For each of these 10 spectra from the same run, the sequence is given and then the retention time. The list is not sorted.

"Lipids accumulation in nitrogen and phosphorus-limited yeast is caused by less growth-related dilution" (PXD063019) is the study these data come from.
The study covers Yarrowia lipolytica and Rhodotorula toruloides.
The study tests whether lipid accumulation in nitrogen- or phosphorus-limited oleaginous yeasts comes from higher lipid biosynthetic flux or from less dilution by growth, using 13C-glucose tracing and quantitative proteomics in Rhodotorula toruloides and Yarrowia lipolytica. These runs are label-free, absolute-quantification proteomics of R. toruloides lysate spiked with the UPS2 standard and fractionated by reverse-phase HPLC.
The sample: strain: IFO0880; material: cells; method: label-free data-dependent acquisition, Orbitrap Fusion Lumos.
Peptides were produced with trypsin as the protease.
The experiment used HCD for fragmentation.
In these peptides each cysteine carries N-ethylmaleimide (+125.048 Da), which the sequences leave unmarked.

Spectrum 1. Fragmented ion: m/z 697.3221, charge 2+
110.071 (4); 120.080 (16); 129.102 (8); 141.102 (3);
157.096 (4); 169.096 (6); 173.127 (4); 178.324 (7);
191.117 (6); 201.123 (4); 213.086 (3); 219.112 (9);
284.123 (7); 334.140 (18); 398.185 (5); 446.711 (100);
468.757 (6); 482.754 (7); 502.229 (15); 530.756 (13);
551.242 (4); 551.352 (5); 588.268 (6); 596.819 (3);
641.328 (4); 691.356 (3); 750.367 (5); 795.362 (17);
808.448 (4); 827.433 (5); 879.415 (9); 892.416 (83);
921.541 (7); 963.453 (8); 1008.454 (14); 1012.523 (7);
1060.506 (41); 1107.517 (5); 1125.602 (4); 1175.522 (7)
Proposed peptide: FADPAPPFGMMGR
Posterior probability: 0.99
Identified fragments:
  120.08 F immonium
  141.10 int PA-CO
  169.10 int PA
  191.12 a2
  213.09 int DP
  219.11 b2
  284.12 int ADP
  334.14 b3
  398.19 y7++
  446.71 y8++
  502.23 b5
  530.76 y10++
  551.24 y5
  588.27 y11++
  795.36 y7
  892.42 y8
  963.45 y9
  1060.51 y10
  1175.52 y11
tR = 69.6 min

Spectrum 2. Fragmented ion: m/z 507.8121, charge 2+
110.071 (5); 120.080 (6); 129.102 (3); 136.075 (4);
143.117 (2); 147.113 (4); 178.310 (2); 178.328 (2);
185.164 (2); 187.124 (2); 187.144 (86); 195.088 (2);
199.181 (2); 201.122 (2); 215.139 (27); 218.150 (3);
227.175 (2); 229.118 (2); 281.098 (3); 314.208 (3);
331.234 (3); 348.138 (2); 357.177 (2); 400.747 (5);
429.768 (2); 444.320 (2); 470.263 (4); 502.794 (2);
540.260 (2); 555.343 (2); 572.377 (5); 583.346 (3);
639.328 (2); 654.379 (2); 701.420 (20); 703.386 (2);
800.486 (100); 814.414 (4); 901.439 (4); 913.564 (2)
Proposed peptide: TIVEQLLAK
Posterior probability: 0.99
Identified fragments:
  129.10 y1-H2O
  147.11 y1
  187.14 a2
  199.18 int LL-CO
  201.12 y2-NH3
  215.14 b2
  218.15 y2
  227.18 int LL
  229.12 int VE
  314.21 b3
  331.23 y3
  357.18 int VEQ
  400.75 y7++
  444.32 y4
  470.26 int IVEQ
  572.38 y5
  701.42 y6
  800.49 y7
  913.56 y8
tR = 64.6 min

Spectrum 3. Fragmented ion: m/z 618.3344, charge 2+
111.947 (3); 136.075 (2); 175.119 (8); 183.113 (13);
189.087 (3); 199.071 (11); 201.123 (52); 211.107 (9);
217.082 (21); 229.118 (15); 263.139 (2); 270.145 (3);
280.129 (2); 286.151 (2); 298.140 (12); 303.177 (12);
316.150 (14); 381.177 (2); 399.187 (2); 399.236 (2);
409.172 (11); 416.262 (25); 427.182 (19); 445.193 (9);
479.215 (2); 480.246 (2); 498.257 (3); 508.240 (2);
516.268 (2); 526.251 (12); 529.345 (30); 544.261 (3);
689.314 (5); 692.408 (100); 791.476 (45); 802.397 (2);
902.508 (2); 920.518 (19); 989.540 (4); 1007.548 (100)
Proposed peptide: EVSEVYILQR
Posterior probability: 0.99
Identified fragments:
  136.08 Y immonium
  175.12 y1
  189.09 int SE-CO
  199.07 int SE-H2O
  201.12 a2
  211.11 b2-H2O
  217.08 int SE
  229.12 b2
  263.14 int VY
  286.15 y2-NH3
  298.14 b3-H2O
  303.18 y2
  316.15 b3
  399.24 y3-NH3
  416.26 y3
  427.18 b4-H2O
  445.19 b4
  479.22 int SEVY
  516.27 a5
  526.25 b5-H2O
  529.35 y4
  544.26 b5
  689.31 b6-H2O
  692.41 y5
  791.48 y6
  802.40 b7-H2O
  902.51 y7-H2O
  920.52 y7
  989.54 y8-H2O
  1007.55 y8
tR = 55.0 min

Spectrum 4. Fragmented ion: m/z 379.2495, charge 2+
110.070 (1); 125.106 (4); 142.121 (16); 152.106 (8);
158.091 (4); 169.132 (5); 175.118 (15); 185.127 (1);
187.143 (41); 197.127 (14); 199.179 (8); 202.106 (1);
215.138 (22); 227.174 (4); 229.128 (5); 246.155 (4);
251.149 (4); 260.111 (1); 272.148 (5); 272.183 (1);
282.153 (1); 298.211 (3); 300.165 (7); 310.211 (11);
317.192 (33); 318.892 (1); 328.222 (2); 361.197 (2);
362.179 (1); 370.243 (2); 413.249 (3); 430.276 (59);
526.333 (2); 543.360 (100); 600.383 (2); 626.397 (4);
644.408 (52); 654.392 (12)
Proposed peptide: LTLLAAR
Posterior probability: 0.99
Identified fragments:
  158.09 y1-NH3
  175.12 y1
  185.13 int LA
  187.14 a2
  197.13 b2-H2O
  199.18 int LL-CO
  215.14 b2
  227.17 int LL
  229.13 y2-NH3
  246.16 y2
  272.18 y5++
  298.21 int LLA
  300.17 y3-NH3
  310.21 b3-H2O
  317.19 y3
  328.22 b3
  370.24 parent-H2O++
  413.25 y4-NH3
  430.28 y4
  526.33 y5-NH3
  543.36 y5
  626.40 y6-H2O
  644.41 y6
tR = 48.9 min

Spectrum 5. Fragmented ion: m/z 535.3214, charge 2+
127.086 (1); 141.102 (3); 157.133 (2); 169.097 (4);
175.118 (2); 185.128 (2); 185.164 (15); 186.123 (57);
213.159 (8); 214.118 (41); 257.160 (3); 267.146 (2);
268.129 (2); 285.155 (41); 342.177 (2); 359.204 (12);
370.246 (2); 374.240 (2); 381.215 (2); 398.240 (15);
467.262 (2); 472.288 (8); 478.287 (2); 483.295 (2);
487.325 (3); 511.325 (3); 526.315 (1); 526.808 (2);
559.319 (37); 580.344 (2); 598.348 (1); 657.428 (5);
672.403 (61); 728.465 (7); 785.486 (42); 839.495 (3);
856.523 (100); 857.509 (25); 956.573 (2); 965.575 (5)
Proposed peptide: NVAILSLPSR
Posterior probability: 0.99
Identified fragments:
  157.13 int AI-CO
  175.12 y1
  185.13 int AI
  186.12 a2
  214.12 b2
  257.16 a3
  267.15 b3-H2O
  268.13 b3-NH3
  285.16 b3
  342.18 y3-NH3
  359.20 y3
  370.25 a4
  381.22 b4-NH3
  398.24 b4
  472.29 y4
  511.33 b5
  526.32 parent-H2O++
  526.81 parent-NH3++
  559.32 y5
  580.34 b6-H2O
  672.40 y6
  785.49 y7
  839.50 y8-NH3
  856.52 y8
tR = 63.1 min

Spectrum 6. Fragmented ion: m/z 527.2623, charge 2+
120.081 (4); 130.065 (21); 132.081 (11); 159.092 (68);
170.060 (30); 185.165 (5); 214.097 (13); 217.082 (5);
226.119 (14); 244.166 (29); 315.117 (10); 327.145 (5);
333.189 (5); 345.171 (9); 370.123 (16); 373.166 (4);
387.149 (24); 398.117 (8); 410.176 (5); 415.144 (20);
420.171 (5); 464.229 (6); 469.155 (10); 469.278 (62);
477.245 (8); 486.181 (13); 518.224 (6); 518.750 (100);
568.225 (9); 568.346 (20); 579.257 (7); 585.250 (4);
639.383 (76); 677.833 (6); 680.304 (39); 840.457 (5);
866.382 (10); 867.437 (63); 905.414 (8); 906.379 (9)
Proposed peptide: WCAVPQPK
Posterior probability: 0.99
Identified fragments:
  159.09 W immonium
  226.12 int PQ
  244.17 y2
  387.15 a2
  415.14 b2
  469.28 y4
  486.18 b3
  518.75 parent-NH3++
  568.35 y5
  585.25 b4
  639.38 y6
  867.44 y7
Looks chimeric with: WWTDMASR (2+, m/z 526.73): y3 333.19, b2 373.17, y4 464.23, y5 579.26, y6 680.30, y7 866.38
tR = 55.0 min

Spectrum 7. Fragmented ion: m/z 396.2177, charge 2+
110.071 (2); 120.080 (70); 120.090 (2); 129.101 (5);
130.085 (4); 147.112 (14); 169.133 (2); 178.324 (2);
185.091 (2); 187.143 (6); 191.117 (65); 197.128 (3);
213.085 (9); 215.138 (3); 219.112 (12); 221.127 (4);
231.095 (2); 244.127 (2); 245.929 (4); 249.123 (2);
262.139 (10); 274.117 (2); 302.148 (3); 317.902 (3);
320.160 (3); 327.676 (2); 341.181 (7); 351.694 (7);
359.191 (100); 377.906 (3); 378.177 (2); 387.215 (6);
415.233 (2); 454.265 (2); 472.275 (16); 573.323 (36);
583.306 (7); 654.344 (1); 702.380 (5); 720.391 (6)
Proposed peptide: AFTLPDK
Posterior probability: 0.99
Identified fragments:
  120.08 F immonium
  129.10 y1-H2O
  130.09 y1-NH3
  147.11 y1
  185.09 int PD-CO
  187.14 int TL-CO
  191.12 a2
  197.13 int TL-H2O
  213.09 int PD
  215.14 int TL
  219.11 b2
  221.13 int FT-CO
  244.13 y2-H2O
  249.12 int FT
  262.14 y2
  302.15 b3-H2O
  320.16 b3
  341.18 y3-H2O
  351.69 y6-H2O++
  359.19 y3
  387.22 parent-H2O++
  415.23 b4-H2O
  454.27 y4-H2O
  472.28 y4
  573.32 y5
  702.38 y6-H2O
  720.39 y6
tR = 42.7 min

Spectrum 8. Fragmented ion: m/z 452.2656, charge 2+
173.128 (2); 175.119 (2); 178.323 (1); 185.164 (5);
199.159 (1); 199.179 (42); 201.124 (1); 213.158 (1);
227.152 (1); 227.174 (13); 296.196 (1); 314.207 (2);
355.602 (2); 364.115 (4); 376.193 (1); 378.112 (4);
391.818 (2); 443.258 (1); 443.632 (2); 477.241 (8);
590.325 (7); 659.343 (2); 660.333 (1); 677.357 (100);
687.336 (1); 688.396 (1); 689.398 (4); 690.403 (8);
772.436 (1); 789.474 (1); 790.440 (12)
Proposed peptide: IISLTNSR
Posterior probability: 0.99
Identified fragments:
  173.13 int IS-CO
  175.12 y1
  199.18 a2
  201.12 int IS
  227.17 b2
  296.20 b3-H2O
  314.21 b3
  376.19 y3
  443.26 parent-H2O++
  477.24 y4
  590.33 y5
  659.34 y6-H2O
  660.33 y6-NH3
  677.36 y6
  772.44 y7-H2O
  790.44 y7
tR = 37.9 min

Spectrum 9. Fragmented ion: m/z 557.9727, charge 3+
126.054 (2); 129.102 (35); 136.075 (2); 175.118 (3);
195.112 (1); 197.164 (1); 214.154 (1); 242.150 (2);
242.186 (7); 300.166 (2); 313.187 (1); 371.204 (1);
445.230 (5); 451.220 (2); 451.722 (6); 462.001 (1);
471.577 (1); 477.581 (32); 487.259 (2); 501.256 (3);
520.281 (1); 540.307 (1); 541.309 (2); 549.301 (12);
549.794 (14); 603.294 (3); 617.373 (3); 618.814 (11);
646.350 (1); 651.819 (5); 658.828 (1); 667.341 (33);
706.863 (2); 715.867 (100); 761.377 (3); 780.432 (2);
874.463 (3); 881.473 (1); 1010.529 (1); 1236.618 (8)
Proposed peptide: LKPPPEETYSLNRK
Posterior probability: 0.99
Identified fragments:
  129.10 y1-H2O
  136.08 Y immonium
  195.11 int PP
  242.19 b2
  445.23 y11+++
  477.58 y12+++
  520.28 y13+++
  617.37 y5
  618.81 y10++
  658.83 y11-NH3++
  667.34 y11++
  706.86 y12-H2O++
  715.87 y12++
  780.43 y6
  874.46 b8-H2O
  881.47 y7
  1010.53 y8
  1236.62 y10
tR = 32.7 min

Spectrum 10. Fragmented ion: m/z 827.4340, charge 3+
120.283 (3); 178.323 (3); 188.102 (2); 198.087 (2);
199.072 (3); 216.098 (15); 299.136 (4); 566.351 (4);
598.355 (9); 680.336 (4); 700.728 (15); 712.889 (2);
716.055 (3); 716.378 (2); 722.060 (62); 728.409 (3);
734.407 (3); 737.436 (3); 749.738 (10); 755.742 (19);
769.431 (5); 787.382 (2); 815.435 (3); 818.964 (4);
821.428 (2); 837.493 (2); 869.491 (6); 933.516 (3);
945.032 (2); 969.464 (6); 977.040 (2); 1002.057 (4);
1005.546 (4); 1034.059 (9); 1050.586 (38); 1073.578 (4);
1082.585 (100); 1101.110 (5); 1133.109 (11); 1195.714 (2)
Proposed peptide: NTTPGGSQTVINDIPM[Oxidation]RPLPLSR
Posterior probability: 0.99
Identified fragments:
  188.10 a2
  198.09 b2-H2O
  199.07 b2-NH3
  216.10 b2
  299.14 b3-H2O
  566.35 y10-CH4SO++
  598.36 y10++
  712.89 y12++
  722.06 y20+++
  737.44 y13-CH4SO++
  755.74 y21+++
  769.43 y13++
  818.96 y14++
  821.43 parent-H2O+++
  837.49 y15-CH4SO++
  869.49 y15++
  933.52 y16++
  945.03 y17-CH4SO++
  977.04 y17++
  1002.06 y19-CH4SO++
  1005.55 y18++
  1034.06 y19++
  1050.59 y20-CH4SO++
  1073.58 y20-H2O++
  1082.59 y20++
  1101.11 y21-CH4SO++
  1133.11 y21++
  1195.71 y10
tR = 62.5 min